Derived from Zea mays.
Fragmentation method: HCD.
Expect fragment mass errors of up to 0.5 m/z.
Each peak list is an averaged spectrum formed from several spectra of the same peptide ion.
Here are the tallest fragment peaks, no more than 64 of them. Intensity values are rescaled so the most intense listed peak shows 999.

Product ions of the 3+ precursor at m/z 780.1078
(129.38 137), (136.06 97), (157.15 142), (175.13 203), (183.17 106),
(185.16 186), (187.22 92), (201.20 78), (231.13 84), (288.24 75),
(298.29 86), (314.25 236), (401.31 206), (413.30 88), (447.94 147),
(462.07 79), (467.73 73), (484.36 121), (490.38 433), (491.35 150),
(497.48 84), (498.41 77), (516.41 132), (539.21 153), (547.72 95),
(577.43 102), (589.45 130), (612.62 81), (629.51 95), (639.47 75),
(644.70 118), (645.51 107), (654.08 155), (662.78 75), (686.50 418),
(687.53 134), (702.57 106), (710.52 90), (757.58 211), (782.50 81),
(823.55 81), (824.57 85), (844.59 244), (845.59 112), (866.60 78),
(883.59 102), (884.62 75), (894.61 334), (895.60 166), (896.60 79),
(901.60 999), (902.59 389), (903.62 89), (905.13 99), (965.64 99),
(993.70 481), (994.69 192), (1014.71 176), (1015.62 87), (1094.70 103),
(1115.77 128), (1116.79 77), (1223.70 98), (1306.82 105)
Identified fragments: 175.13 (y1 +R); 288.24 (y2 +L); 401.31 (y3 +L); 201.20 (y3++); 516.41 (y4 +D); 629.51 (y5 +L); 686.50 (y6 +G); 757.58 (y7 +A); 844.59 (y8 +S); 901.60 (y9 +G); 1014.71 (y10 +L); 1115.77 (y11 +T); 484.36 (b6); 894.61 (b10); 447.94 (b10++); 993.70 (b11 +V); 497.48 (b11++); 1094.70 (b12 +T); 1223.70 (b13 +E); 612.62 (b13++); 662.78 (b14++ +T); 157.15 (y1-H2O); 883.59 (y9-H2O); 1306.82 (b14-H2O); 654.08 (b14-H2O++); 710.52 (b15-H2O++); 782.50 (b17-H2O++); 866.60 (a10); 965.64 (a11); 687.53 (y6 13C); 845.59 (y8 13C); 895.60 (b10 13C); 902.59 (y9 13C); 994.69 (b11 13C); 1015.62 (y10 13C); 1116.79 (y11 13C)
Potential peptides:
#1 AAAGGRPTVLVTETLGSAGLDLLR (almost certain)
Elemental formula: C101H176N30O33
Calculated monoisotopic mass: 2337.3016 Da
Bonds covered: 15 of 23